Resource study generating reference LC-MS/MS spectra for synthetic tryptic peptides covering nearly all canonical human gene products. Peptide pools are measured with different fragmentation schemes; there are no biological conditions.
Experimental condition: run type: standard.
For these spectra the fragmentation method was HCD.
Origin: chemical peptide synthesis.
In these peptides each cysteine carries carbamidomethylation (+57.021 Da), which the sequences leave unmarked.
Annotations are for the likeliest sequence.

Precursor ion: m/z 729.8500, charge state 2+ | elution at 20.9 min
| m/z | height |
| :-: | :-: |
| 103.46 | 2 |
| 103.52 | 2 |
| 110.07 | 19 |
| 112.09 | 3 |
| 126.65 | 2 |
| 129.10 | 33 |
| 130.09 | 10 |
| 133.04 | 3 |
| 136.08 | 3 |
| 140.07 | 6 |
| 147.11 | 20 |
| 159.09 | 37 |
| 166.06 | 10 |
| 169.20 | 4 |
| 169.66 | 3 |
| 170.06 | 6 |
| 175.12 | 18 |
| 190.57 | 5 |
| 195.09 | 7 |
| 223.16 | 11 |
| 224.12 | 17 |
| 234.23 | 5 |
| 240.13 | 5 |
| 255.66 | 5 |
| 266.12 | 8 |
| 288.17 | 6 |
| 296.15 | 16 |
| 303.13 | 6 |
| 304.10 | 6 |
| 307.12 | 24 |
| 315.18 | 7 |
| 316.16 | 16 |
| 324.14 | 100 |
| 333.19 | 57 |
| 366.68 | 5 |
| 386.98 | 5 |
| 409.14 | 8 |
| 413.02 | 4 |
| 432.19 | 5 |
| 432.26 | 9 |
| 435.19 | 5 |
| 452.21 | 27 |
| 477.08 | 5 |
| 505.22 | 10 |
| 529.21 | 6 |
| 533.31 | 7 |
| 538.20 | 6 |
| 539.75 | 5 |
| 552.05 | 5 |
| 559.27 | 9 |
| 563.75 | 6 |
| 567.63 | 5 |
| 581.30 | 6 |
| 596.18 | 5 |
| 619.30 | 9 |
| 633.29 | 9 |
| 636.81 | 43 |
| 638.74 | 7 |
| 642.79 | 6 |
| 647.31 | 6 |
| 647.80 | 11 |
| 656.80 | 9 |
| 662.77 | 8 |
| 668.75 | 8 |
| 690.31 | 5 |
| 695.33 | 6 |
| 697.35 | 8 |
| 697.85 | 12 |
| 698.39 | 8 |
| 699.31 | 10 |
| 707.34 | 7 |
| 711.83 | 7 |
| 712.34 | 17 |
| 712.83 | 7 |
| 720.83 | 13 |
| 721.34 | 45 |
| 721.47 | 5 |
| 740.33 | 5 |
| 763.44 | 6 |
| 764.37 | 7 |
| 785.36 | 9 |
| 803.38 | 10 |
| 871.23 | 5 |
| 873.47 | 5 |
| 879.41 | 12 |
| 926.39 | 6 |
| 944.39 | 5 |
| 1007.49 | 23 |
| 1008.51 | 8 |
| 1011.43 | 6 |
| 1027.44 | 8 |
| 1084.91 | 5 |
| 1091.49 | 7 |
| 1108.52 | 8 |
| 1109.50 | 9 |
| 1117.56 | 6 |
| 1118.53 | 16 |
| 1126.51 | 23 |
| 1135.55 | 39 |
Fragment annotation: 147.11 -> y1; 333.19 -> y2; 432.26 -> y3; 533.31 -> y4; 764.37 -> y6; 879.41 -> y7; 1007.49 -> y8; 1135.55 -> y9; 636.81 -> y10 2+; 324.14 -> b2; 452.21 -> b3; 695.33 -> b5; 926.39 -> b7; 1027.44 -> b8; 1126.51 -> b9; 563.75 -> b9 2+; 656.80 -> b10 2+; 129.10 -> y1-H2O; 130.09 -> y1-NH3; 315.18 -> y2-H2O; 316.16 -> y2-NH3; 1117.56 -> y9-H2O; 1118.53 -> y9-NH3; 559.27 -> y9-H2O 2+; 505.22 -> b8-H2O 2+; 1108.52 -> b9-H2O; 1109.50 -> b9-NH3; 647.80 -> b10-H2O 2+; 296.15 -> a2; 720.83 -> prec-H2O 2+; 721.34 -> prec-NH3 2+; 266.12 -> internal HQ; 432.19 -> internal CATV; 110.07 -> immonium H; 133.04 -> immonium C(cam); 159.09 -> immonium W
Ranking:
* WHQKDCATVWK (0.99)
PTMs: only the fixed ones
Elemental formula: C66H95N19O17S
Monoisotopic mass: 1457.6874 Da
Precursor error: -1.3 ppm
Bond coverage: 9 of 10
Measured neutral mass: 1457.685 Da
Residues the ladder does not order: C6-A7